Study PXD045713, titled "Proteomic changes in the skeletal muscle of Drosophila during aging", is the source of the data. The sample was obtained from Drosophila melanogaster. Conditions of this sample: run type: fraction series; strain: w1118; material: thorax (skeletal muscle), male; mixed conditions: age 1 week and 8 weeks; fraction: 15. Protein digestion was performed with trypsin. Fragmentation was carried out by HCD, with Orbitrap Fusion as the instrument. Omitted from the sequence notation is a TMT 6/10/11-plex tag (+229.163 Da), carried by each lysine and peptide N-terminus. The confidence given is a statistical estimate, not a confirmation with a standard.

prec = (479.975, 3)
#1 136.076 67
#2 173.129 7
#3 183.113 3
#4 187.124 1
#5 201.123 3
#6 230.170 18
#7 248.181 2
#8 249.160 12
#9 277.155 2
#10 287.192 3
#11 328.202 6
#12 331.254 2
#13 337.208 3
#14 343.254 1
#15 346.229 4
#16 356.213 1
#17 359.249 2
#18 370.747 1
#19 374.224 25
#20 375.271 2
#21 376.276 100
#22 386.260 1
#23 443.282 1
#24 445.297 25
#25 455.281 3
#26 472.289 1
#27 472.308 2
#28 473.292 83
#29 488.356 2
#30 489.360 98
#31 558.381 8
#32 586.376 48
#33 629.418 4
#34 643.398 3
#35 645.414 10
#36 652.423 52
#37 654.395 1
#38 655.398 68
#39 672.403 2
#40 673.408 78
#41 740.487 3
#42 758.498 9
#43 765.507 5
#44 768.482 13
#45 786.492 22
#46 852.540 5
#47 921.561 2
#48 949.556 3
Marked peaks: 376.276: y(1) | 489.360: y(2) | 473.292: b(3) | 673.408: b(5) | 655.398: b(5)-H2O | 136.076: imm(Y) | 652.423: y(3) | 586.376: b(4) | 445.297: a(3) | 374.224: b(2) | 786.492: b(6) | 230.170: tag ion | 768.482: b(6)-H2O | 249.160: internal LY-CO | 645.414: a(5) | 758.498: a(6) | 558.381: a(4) | 173.129: internal IS-CO | 852.540: y(5) | 765.507: y(4) | 346.229: a(2) | 183.113: internal IS-H2O | 287.192: b(1) | 949.556: b(7) | 201.123: internal IS | 455.281: b(3)-H2O | 359.249: y(1)-NH3 | 277.155: internal LY | 921.561: a(7) | 356.213: b(2)-H2O
Candidate: GSVISLYLK 99%
Modified residues: only the fixed ones
Elemental formula: C62[13C]8H118N12[15N]2O17
Theoretical neutral mass: 1436.9008 Da
Cleavages seen: 8 of 8
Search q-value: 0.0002
Precursor neutral mass: 1436.903 Da